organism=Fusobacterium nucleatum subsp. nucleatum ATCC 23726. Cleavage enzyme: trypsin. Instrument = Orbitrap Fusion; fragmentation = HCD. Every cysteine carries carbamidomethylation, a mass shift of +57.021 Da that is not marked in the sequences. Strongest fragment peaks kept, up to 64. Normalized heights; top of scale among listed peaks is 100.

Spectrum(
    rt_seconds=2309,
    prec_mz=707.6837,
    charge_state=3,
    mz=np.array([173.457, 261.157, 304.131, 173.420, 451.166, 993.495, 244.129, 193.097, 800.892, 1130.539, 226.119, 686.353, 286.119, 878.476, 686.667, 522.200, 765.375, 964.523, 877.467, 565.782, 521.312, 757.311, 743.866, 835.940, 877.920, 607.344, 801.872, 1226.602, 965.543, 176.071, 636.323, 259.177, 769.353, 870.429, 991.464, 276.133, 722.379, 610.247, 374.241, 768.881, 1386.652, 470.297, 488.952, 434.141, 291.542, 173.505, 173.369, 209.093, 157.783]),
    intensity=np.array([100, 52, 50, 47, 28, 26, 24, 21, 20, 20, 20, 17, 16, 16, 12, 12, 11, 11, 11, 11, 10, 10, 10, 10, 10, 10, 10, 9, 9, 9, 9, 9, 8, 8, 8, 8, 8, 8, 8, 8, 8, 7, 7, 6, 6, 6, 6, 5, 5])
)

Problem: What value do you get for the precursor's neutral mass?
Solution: Neutral mass = 3 × (m/z − 1.00728) = 2120.029 Da.

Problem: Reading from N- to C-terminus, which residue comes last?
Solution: Lysine, written K.

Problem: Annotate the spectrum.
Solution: y(2) = 261.157, y(3) = 374.241, y(4) = 521.312, y(5) = 636.323, y(6) = 765.375, y(7) = 878.476, y(8) = 993.495, y(9) = 1130.539, y(9)++ = 565.782, y(12)++ = 743.866, y(14)++ = 835.940, b(1) = 176.071, b(2) = 304.131, b(3) = 451.166, b(4) = 522.200, y(2)-NH3 = 244.129, y(10)-NH3 = 1226.602, b(2)-H2O = 286.119, b(3)-NH3 = 434.141, a(2) = 276.133, precursor-CH4SO+++ = 686.353, internal LDKI = 470.297

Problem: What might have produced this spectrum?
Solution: [Formyl]-FQM[Oxidation]ALDKIHDLEDFINK, 0.90

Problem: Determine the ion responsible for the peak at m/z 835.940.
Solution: The signal at m/z 835.940 corresponds to y(14)++, namely the last 14 residues (ALDKIHDLEDFINK), charge 2+.

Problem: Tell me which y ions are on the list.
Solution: y2, y3, y4, y5, y6, y7, y8, y9, y12 and y14.

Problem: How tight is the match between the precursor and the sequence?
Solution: Calculated m/z 707.6822 implies an error of +2.1 ppm.